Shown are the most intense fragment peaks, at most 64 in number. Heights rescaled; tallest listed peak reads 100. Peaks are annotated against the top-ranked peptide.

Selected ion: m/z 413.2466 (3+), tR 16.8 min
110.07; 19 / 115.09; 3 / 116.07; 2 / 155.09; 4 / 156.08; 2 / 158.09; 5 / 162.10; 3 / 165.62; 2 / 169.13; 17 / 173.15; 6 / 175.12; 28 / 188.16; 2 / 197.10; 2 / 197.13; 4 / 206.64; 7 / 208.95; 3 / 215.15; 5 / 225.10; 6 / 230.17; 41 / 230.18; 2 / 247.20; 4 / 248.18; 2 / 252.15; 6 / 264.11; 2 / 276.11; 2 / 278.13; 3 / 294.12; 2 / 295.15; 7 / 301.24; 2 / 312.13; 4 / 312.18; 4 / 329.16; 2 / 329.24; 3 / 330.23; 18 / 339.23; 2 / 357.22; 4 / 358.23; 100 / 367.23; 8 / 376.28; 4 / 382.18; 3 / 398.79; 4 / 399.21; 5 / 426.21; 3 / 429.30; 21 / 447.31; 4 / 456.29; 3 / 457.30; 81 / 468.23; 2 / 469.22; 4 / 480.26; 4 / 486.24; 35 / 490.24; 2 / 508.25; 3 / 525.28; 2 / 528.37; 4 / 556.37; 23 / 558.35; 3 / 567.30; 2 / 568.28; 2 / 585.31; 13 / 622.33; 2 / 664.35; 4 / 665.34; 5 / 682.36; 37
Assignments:
b1	358.23
b2	457.30
cleaved tag	230.17
y6	682.36
y4	486.24
y1	175.12
b3	556.37
a2	429.30
immonium H	110.07
a1	330.23
int VP-CO	169.13
y5	585.31
y2-NH3	295.15
int SH	225.10
y6-NH3	665.34
y1-NH3	158.09
y3	399.21
y4-NH3	469.22
int VP	197.13
y6-H2O	664.35
a3	528.37
y2	312.18
int SSH	312.13
int PVSSH	508.25
y3-NH3	382.18
int SSH-H2O	294.12
y5-H2O	567.30
y5-NH3	568.28
int SH-CO	197.10
y4-H2O	468.23
Match: [+229.1629]-QVVPVSSHR (firm, 99%)
Formula: C51[13C]4H93N16[15N]O15; Theoretical neutral mass: 1236.7142 Da; Mass error: +3.1 ppm; Backbone bonds with an ion: 8 of 8; Observed mass: 1236.718 Da

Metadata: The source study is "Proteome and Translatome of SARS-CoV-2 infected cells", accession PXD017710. The sample is from Homo sapiens. Sample conditions: run type: fraction series; material: cells; fraction: 8. Protease used: trypsin. Which instrument and fragmentation? Q Exactive HF and HCD.